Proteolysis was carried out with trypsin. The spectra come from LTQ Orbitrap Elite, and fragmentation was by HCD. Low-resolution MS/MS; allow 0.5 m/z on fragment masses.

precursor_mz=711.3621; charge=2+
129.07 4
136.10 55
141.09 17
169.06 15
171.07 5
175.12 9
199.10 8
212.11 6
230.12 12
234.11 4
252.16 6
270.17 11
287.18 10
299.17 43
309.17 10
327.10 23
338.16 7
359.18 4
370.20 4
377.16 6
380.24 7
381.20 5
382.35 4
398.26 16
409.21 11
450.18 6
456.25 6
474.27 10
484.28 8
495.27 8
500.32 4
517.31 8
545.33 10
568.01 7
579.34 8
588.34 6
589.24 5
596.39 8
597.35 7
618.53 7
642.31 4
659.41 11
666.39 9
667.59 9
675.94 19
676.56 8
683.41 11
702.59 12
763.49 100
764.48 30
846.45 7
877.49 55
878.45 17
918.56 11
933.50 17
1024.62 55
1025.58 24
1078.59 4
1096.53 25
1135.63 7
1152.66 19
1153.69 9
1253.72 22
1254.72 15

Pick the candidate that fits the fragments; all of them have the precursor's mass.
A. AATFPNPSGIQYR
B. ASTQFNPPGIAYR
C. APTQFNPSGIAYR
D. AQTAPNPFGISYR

APTQFNPSGIAYR, labeled C. b and y ions matched to peaks: 4 for A, 7 for B, 17 for C and 3 for D.

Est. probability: 99%
Ion assignments: {"y1": 175.12, "y2": 338.16, "y3": 409.21, "y5": 579.34, "y6": 666.39, "y7": 763.49, "y8": 877.49, "y9": 1024.62, "y10": 1152.66, "y11": 1253.72, "y12++": 675.94, "b2": 169.06, "b3": 270.17, "b4": 398.26, "b5": 545.33, "b6": 659.41, "y10-NH3": 1135.63, "y10-H2O++": 568.01, "y11-H2O++": 618.53, "b3-H2O": 252.16, "b4-H2O": 380.24, "b6-NH3": 642.31, "a2": 141.09, "a4": 370.20, "a5": 517.31, "precursor-H2O++": 702.59, "Y immonium": 136.10, "y7 M+1": 764.48, "y8 M+1": 878.45, "y9 M+1": 1025.58, "y10 M+1": 1153.69, "y11 M+1": 1254.72}